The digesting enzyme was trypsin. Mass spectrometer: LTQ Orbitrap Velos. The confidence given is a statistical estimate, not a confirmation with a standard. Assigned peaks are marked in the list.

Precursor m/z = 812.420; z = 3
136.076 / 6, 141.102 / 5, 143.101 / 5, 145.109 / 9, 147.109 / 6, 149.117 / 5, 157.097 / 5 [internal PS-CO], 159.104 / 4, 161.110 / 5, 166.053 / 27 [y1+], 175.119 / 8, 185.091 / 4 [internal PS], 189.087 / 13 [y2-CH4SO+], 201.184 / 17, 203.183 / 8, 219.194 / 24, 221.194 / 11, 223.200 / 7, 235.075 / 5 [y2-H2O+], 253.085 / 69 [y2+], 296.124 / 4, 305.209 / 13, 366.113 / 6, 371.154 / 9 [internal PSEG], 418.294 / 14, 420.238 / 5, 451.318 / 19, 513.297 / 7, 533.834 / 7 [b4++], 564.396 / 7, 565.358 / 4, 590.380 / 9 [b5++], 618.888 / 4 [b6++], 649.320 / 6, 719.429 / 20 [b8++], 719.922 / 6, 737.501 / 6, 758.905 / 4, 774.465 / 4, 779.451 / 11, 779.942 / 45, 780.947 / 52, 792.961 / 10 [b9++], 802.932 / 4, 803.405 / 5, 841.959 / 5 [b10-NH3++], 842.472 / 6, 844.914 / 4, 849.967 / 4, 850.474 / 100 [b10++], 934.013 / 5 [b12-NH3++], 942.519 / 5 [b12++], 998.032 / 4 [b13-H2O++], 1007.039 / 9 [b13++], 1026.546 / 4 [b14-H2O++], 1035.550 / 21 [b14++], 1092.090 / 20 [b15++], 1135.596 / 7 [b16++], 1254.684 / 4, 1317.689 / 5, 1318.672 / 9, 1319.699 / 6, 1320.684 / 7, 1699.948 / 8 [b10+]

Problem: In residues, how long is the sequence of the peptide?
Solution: It contains 17 residues.

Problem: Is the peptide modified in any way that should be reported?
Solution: Yes. What should be reported: an iTRAQ 8-plex tag on the N-terminus, an iTRAQ 8-plex tag on K1 and oxidation on M17.

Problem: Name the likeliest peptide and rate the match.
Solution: [iTRAQ8plex]-K[iTRAQ8plex]LSELGSNFDPSEGISM[Oxidation] - confident